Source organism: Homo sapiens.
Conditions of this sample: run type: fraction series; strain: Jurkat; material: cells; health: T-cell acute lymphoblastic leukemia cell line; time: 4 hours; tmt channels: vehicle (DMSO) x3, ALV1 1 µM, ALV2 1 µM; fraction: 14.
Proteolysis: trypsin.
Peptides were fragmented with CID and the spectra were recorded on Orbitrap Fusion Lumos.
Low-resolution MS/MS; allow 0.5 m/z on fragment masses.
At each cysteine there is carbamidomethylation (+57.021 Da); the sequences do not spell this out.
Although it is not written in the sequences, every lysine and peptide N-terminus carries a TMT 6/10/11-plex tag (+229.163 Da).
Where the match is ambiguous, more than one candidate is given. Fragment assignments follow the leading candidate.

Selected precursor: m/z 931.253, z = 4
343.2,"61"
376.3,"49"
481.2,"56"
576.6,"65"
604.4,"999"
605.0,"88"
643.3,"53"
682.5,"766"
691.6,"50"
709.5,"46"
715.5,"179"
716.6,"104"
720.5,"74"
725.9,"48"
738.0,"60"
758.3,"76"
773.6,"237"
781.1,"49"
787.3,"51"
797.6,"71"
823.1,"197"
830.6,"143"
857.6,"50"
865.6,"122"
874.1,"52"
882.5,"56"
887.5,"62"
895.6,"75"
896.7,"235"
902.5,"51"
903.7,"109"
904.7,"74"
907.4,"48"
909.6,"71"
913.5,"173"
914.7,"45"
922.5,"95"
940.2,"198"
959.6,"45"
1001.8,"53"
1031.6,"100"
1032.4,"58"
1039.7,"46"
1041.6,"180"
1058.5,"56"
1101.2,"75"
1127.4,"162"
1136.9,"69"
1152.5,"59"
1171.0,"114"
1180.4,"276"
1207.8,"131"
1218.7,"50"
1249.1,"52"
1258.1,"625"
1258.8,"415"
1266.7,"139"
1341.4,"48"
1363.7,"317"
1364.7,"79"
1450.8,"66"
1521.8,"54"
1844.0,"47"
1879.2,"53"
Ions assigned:
604.4 → b7(2+)
682.5 → y12(2+)
1258.1 → y24(2+)
1363.7 → y12
1180.4 → b19(2+)
773.6 → b11(2+)
896.7 → b13(2+)
940.2 → b14(2+)
823.1 → b12(2+)
1041.6 → y9
913.5 → y17-H2O(2+)
1127.4 → y30(3+)
1266.7 → y11
1207.8 → b7
922.5 → y17(2+)
1364.7 → y12 iso1
720.5 → y6
797.6 → b3
1136.9 → b18(2+)
1450.8 → y13
343.2 → b1
738.0 → b10(2+)
1152.5 → y10-NH3
1521.8 → y14
1879.2 → b14
874.1 → y16(2+)
857.6 → y7
1341.4 → b22(2+)
725.9 → y13(2+)
1844.0 → y17
1039.7 → y19(2+)
709.5 → b9(2+)
Peptide matches:
1. LPKPPTDPLGAVFSPPQASPPQPSHGLQSCR 0.99
Mods: only the fixed ones
Calculated monoisotopic mass: 3720.9816 Da
Explained intensity: 68%
Backbone bonds with an ion: 17 of 30
Protein: Serine/threonine-protein kinase ULK1 (ULK1, O75385)
Position in protein: 570-600
Taxon: Homo sapiens
Order taken from the database: P2-K3, P4-D7, P8-L9, P16-Q17, P21-Q22, P23-S24, G26-R31